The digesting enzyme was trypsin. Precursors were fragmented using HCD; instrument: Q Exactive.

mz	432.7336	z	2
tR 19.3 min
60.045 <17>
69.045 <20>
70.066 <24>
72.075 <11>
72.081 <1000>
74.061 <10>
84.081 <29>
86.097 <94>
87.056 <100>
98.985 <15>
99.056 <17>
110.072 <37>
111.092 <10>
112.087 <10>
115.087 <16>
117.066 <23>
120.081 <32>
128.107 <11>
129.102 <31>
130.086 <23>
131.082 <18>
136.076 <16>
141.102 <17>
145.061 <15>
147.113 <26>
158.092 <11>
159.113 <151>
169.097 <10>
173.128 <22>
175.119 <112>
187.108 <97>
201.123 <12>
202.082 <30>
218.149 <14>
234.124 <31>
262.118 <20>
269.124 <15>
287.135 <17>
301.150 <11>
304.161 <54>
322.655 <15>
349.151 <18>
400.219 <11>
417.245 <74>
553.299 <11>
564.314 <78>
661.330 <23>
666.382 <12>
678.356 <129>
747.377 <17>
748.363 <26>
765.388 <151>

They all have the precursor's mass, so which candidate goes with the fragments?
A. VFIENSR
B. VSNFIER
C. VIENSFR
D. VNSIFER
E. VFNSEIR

Answer: B (VSNFIER). The matched b and y ions number 2 for A, 8 for B, 2 for C, 5 for D and 3 for E.

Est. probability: 99%
What each peak is: imm. S = 60.05 | imm. V = 72.08 | imm. L/I = 86.10 | imm. N = 87.06 | imm. R-NH3 = 112.09 | imm. F = 120.08 | y1-NH3+ = 158.09 | a2+ = 159.11 | b2-H2O+ = 169.10 | y1+ = 175.12 | b2+ = 187.11 | internal SN = 202.08 | internal NF-CO = 234.12 | internal NF = 262.12 | y2-NH3+ = 287.14 | b3+ = 301.15 | y2+ = 304.16 | internal SNF = 349.15 | y3-NH3+ = 400.22 | y3+ = 417.25 | y4+ = 564.31 | y5-NH3+ = 661.33 | y5+ = 678.36 | y6-H2O+ = 747.38 | y6-NH3+ = 748.36 | y6+ = 765.39